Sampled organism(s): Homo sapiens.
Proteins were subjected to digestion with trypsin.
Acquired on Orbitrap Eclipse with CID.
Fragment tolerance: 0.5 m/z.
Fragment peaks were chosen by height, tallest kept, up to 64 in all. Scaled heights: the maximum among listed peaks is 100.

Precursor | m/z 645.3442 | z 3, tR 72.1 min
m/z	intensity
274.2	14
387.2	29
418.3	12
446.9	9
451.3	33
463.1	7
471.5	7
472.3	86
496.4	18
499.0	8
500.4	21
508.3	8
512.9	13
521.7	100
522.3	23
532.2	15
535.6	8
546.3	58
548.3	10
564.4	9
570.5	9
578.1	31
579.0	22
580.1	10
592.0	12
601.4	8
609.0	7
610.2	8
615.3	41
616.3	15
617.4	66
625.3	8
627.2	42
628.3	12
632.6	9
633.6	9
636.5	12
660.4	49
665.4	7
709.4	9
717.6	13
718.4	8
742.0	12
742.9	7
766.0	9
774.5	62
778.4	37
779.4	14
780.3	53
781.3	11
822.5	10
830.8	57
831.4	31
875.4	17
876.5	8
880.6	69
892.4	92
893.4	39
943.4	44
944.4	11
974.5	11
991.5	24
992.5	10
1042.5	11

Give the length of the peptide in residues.
Its length is 14 residues.

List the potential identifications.
1) (tmtpro)-SSVSDYVNYDIIVR | 99%

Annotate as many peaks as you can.
y2	274.2
y3	387.2
y7^2	446.9
a2	451.3
y8^2	496.4
y4	500.4
b7-H2O^2	512.9
b7^2	521.7
y5	615.3
y5 isotope	616.3
b9^2	660.4
b4	665.4
b11^2	774.5
y6	778.4
y6 isotope	779.4
b5	780.3
b5 isotope	781.3
b12^2	830.8
y7-NH3	875.4
y7-NH3 isotope	876.5
b13^2	880.6
y7	892.4
y7 isotope	893.4
b6	943.4
b6 isotope	944.4
y8-NH3	974.5
y8	991.5
y8 isotope	992.5
b7	1042.5

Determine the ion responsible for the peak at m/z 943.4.
Identity of m/z 943.4: b6 - the first 6 residues (SSVSDY), charge 1+.

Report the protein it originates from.
Sphingosine 1-phosphate receptor 1 (S1PR1, P21453), residues 14 to 27.

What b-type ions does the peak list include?
b4, b5, b6, b7, b9, b11, b12 and b13.